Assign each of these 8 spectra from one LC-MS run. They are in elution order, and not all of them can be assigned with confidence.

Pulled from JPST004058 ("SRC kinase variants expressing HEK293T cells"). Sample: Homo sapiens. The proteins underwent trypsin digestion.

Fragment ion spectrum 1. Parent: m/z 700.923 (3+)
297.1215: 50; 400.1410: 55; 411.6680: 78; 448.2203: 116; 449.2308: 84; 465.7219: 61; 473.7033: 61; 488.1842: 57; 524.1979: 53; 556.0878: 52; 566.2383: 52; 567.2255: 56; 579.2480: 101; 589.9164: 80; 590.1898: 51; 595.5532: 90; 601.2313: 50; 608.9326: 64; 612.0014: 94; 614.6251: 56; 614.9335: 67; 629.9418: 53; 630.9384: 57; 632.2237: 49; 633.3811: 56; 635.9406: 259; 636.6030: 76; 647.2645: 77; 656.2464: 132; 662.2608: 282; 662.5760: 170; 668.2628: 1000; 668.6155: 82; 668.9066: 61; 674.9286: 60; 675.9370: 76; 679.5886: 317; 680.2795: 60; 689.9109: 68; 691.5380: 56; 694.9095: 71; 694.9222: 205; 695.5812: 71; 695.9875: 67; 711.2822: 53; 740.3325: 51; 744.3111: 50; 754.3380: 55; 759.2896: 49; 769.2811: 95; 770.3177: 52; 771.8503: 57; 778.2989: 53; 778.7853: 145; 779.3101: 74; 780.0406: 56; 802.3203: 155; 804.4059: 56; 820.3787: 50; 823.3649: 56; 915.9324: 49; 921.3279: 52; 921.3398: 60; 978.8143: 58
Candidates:
* DGSGT[Phospho]PSRHSLS[Phospho]GSS[Phospho]PGM[Oxidation]K (doubtful)
* DGSGT[Phospho]PSRHS[Phospho]LSGSS[Phospho]PGM[Oxidation]K (doubtful)
* DGSGT[Phospho]PSRHS[Phospho]LS[Phospho]GSSPGM[Oxidation]K (doubtful)
* DGSGT[Phospho]PSRHSLSGS[Phospho]S[Phospho]PGM[Oxidation]K (doubtful)
The site of the modification is ambiguous.
Precursor neutral mass: 2099.747 Da
Labelled peaks (top candidate):
- y4, 448.2203
- y11 2+, 632.2237
- y14 2+, 802.3203
- y16 2+, 921.3398
- y18 3+, 662.5760
- b9 2+, 488.1842
- y14-CH4SO 2+, 770.3177
- b5-H3PO4, 400.1410
- b8-H3PO4, 740.3325
- precursor-H3PO4 3+, 668.2628
- precursor-CH4SO 3+, 679.5886
- precursor-H2O 3+, 694.9222

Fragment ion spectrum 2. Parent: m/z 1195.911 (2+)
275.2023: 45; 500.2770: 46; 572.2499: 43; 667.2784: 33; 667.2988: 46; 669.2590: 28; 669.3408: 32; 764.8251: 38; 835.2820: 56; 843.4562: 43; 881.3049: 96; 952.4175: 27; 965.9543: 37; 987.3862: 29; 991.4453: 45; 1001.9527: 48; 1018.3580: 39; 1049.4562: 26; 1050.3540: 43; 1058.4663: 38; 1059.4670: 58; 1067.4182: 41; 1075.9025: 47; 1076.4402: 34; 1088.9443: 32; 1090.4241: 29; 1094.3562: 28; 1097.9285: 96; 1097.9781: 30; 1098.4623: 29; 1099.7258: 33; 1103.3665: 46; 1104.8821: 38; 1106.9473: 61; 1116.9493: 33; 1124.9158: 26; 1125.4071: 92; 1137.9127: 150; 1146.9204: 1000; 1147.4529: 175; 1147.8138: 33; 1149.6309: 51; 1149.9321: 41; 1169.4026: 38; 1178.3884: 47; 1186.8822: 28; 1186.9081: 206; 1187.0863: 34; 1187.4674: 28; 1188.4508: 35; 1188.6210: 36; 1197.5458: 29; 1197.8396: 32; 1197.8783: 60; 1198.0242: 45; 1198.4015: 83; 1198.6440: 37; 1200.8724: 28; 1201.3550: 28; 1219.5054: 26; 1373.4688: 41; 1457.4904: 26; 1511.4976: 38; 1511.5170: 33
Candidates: no reliable match
Precursor neutral mass: 2389.807 Da

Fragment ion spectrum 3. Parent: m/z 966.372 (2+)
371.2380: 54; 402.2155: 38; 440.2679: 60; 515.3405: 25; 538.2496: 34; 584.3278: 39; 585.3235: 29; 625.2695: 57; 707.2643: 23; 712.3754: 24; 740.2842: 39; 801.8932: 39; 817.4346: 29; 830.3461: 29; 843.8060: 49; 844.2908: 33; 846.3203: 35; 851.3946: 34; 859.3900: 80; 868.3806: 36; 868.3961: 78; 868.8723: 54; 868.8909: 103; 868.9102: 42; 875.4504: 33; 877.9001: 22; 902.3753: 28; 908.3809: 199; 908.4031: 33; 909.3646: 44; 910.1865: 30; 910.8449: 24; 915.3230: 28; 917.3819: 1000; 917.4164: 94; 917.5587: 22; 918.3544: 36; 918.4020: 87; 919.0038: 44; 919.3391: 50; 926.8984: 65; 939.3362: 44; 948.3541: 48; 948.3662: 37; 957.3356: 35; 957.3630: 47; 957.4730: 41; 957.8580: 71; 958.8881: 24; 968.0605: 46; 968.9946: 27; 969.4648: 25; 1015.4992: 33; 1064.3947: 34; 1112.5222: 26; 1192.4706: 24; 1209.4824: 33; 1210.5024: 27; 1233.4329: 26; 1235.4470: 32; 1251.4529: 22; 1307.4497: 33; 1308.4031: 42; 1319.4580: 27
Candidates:
* SSARLS[Phospho]QS[Phospho]SQDSS[Phospho]PVR (doubtful)
* SSARLS[Phospho]QSS[Phospho]QDSS[Phospho]PVR (doubtful)
* SSARLSQS[Phospho]S[Phospho]QDSS[Phospho]PVR (doubtful)
The site of the modification is ambiguous.
Protein match: Histone acetyltransferase KAT7 (KAT7, O95251) | Precursor neutral mass: 1930.729 Da
Labelled peaks (top candidate):
- y3, 371.2380
- y5, 625.2695
- y6, 740.2842
- y13 2+, 843.8060
- b4, 402.2155
- b9, 1064.3947
- b11, 1307.4497
- y4-H3PO4, 440.2679
- y10-NH3, 1233.4329
- y11-H3PO4, 1319.4580
- y14-H3PO4 2+, 830.3461
- b7-H3PO4, 712.3754
- b11-H3PO4, 1209.4824
- precursor-H3PO4 2+, 917.3819
- precursor-H2O 2+, 957.3630
- precursor-NH3 2+, 957.8580

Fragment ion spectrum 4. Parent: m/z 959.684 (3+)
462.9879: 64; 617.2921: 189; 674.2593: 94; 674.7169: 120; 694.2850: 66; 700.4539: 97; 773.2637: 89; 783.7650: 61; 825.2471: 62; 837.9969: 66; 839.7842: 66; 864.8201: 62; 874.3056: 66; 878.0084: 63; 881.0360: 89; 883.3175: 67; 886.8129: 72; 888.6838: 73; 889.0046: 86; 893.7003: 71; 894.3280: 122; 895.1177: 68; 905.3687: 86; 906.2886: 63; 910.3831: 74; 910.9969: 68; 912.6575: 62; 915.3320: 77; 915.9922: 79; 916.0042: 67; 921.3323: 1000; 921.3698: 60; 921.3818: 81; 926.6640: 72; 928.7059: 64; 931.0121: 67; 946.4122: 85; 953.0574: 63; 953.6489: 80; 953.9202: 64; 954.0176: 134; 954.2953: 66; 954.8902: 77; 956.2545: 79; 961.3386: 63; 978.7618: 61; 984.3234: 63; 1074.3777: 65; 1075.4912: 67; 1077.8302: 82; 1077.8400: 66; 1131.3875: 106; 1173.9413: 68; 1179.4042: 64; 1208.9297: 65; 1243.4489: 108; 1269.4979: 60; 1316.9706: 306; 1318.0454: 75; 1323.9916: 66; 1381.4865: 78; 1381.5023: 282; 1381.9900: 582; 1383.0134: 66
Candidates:
* DTHEDHDTS[Phospho]TENTDESNHDPQFEP (doubtful)
* DT[Phospho]HEDHDTSTENTDESNHDPQFEP (doubtful)
* DTHEDHDT[Phospho]STENTDESNHDPQFEP (doubtful)
* DTHEDHDTST[Phospho]ENTDESNHDPQFEP (doubtful)
The site of the modification is ambiguous.
Precursor neutral mass: 2876.030 Da
Labelled peaks (top candidate):
- y5, 617.2921
- y23 2+, 1381.5023
- b11 2+, 674.7169
- b14 2+, 839.7842
- b20 2+, 1179.4042
- b21 2+, 1243.4489
- b22 2+, 1316.9706
- b23 2+, 1381.4865
- b13-H2O 2+, 773.2637
- precursor-NH3 3+, 954.0176

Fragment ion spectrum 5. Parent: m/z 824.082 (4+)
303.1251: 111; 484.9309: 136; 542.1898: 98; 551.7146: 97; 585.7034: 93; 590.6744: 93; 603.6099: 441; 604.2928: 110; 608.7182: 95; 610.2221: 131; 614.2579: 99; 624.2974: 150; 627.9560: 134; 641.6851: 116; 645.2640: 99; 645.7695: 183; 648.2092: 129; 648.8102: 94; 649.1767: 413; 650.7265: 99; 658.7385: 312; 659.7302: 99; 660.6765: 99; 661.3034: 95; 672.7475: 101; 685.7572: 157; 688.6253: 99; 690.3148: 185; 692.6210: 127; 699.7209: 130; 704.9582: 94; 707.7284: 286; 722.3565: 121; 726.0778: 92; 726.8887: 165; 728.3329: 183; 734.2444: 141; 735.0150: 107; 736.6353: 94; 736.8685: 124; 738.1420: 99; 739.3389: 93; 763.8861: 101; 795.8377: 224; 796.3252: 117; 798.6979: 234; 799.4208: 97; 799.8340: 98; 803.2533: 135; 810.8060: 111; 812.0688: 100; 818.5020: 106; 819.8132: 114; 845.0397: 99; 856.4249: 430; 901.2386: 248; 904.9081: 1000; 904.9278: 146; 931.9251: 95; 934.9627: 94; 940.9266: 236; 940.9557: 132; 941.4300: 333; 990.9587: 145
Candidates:
* S[Phospho]HMSGS[Phospho]PGPGGSNTAPST[Phospho]PVIGGSDKPGMEEK (tentative)
* SHMS[Phospho]GS[Phospho]PGPGGSNTAPST[Phospho]PVIGGSDKPGMEEK (doubtful)
* S[Phospho]HMS[Phospho]GSPGPGGSNTAPST[Phospho]PVIGGSDKPGMEEK (doubtful)
* S[Phospho]HMSGS[Phospho]PGPGGSNTAPS[Phospho]TPVIGGSDKPGMEEK (doubtful)
The site of the modification is ambiguous.
Protein match: Extended synaptotagmin-2 (ESYT2, A0FGR8) | Precursor neutral mass: 3292.299 Da
Labelled peaks (top candidate):
- y6, 690.3148
- y12 2+, 624.2974
- y14 2+, 722.3565
- y17 2+, 904.9081
- y17 3+, 603.6099
- y19 2+, 990.9587
- b8, 901.2386
- b14 2+, 707.7284
- y15-H3PO4 2+, 763.8861
- y18-NH3 2+, 931.9251
- b6-H3PO4, 649.1767
- b8-H3PO4, 803.2533
- b13-H2O 2+, 648.2092
- b14-H3PO4 2+, 658.7385
- b15-H2O 2+, 734.2444
- precursor-NH3 4+, 819.8132

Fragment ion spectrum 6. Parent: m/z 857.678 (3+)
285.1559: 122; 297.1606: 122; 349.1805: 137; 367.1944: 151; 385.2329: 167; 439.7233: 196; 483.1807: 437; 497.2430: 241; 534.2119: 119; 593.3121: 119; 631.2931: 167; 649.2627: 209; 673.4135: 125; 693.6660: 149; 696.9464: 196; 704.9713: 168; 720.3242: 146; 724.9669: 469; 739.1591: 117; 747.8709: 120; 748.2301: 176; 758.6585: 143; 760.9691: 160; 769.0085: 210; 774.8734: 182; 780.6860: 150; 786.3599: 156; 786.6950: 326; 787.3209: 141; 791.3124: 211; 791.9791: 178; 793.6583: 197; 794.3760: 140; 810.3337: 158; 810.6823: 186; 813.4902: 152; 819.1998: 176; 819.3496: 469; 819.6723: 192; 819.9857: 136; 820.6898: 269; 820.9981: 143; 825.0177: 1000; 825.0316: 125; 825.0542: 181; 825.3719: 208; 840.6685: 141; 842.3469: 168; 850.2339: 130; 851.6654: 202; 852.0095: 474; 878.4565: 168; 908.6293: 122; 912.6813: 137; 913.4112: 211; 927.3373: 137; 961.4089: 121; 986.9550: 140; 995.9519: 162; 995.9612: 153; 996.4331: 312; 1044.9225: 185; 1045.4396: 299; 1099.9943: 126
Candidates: no confident match
Precursor neutral mass: 2570.012 Da

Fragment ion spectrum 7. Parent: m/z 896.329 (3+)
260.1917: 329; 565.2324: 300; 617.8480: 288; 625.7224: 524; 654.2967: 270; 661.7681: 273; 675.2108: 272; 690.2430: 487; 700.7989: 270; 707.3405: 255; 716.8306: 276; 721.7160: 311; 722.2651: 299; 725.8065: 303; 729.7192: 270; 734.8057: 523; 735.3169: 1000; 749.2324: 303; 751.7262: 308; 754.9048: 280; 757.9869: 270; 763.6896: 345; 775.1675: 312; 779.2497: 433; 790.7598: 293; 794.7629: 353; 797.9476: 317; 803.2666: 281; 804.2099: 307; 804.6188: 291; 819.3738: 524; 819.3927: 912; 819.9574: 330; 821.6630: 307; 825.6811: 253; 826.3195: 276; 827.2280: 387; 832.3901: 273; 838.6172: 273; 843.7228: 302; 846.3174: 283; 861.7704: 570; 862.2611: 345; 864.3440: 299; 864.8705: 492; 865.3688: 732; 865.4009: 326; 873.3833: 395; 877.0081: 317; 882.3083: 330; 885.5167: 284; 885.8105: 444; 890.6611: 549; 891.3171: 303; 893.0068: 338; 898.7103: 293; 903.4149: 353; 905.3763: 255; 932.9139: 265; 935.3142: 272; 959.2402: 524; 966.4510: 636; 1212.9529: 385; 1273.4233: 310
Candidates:
* KLSS[Phospho]S[Phospho]S[Phospho]EPYEEDEFNDDQSIK (doubtful)
* KLS[Phospho]S[Phospho]SS[Phospho]EPYEEDEFNDDQSIK (doubtful)
* KLS[Phospho]SS[Phospho]S[Phospho]EPYEEDEFNDDQSIK (doubtful)
* KLS[Phospho]S[Phospho]S[Phospho]SEPYEEDEFNDDQSIK (doubtful)
The site of the modification is ambiguous.
Precursor neutral mass: 2685.965 Da
Labelled peaks (top candidate):
- y7, 819.3927
- y8, 966.4510
- y12 2+, 734.8057
- y14 2+, 864.8705
- b7, 959.2402
- y11-NH3 2+, 661.7681
- y12-H2O 2+, 725.8065
- b5-H3PO4, 565.2324
- b10-H3PO4 2+, 625.7224
- b11-H3PO4 2+, 690.2430
- b14-H3PO4 2+, 885.8105
- precursor-NH3 3+, 890.6611
- y14 2+ isotope, 865.3688

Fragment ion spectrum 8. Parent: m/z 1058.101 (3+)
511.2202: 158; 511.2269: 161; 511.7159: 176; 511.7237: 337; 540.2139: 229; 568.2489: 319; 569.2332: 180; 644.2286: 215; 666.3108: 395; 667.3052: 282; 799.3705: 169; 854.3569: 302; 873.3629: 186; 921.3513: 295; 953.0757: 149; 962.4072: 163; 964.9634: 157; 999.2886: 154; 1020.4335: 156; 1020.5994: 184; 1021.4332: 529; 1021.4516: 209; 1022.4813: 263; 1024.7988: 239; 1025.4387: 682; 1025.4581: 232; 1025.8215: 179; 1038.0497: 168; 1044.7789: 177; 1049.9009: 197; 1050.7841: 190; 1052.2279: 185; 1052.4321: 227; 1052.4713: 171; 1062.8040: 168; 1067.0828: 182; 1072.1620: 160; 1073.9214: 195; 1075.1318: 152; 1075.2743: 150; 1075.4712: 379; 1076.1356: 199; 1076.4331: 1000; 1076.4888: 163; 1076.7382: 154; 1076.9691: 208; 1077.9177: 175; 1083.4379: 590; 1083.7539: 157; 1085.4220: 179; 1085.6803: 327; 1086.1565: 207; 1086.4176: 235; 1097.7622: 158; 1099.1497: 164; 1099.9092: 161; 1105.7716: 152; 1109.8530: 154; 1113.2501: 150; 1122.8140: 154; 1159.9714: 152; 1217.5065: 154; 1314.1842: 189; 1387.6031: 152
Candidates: no reliable match
Precursor neutral mass: 3171.281 Da